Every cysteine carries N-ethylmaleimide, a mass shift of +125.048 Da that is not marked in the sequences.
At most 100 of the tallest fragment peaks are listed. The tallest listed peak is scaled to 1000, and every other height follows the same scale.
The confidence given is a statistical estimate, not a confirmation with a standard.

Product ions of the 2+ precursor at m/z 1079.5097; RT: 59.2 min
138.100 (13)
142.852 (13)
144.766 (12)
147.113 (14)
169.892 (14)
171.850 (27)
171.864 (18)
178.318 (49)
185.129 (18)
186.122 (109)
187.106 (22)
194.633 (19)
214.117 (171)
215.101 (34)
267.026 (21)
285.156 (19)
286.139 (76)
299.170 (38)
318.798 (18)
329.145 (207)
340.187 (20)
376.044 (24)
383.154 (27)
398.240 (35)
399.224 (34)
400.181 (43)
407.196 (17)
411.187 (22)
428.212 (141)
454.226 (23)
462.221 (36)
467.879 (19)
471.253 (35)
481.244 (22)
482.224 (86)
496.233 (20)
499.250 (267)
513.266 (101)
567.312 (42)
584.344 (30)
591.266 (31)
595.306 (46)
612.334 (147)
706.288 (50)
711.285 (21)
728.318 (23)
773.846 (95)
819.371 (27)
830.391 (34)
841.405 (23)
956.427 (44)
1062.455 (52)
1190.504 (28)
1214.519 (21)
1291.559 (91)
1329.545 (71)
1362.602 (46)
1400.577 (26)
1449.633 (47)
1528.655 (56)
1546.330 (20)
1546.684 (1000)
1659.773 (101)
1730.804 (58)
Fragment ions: 147.113 = y(1); 185.129 = int(AL); 186.122 = a(2); 187.106 = int(VD-CO); 214.117 = b(2); 215.101 = int(VD); 286.139 = int(DVA); 329.145 = b(3); 399.224 = int(DVAL); 411.187 = b(4)-NH3; 428.212 = b(4); 462.221 = y(4); 471.253 = a(5); 481.244 = b(5)-H2O; 482.224 = b(5)-NH3; 499.250 = b(5); 591.266 = y(5); 595.306 = b(6)-NH3; 612.334 = b(6); 706.288 = y(6); 773.846 = y(14)++; 819.371 = y(7); 830.391 = y(15)++; 1062.455 = y(9); 1190.504 = y(10); 1291.559 = y(11); 1362.602 = y(12); 1449.633 = y(13); 1546.684 = y(14); 1659.773 = y(15); 1730.804 = y(16)
Sequences that fit:
- NVDVALPSATQNELDEEDAK, probability 99%
Modifications: none; Formula: C89H144N24O38; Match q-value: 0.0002

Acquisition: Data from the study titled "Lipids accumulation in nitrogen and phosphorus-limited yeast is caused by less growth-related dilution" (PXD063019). The study covers Yarrowia lipolytica and Rhodotorula toruloides. Recorded for this sample: strain: IFO0880; material: cells; method: label-free data-dependent acquisition, Orbitrap Fusion Lumos. Enzyme used for proteolysis: trypsin. The fragments were produced by HCD.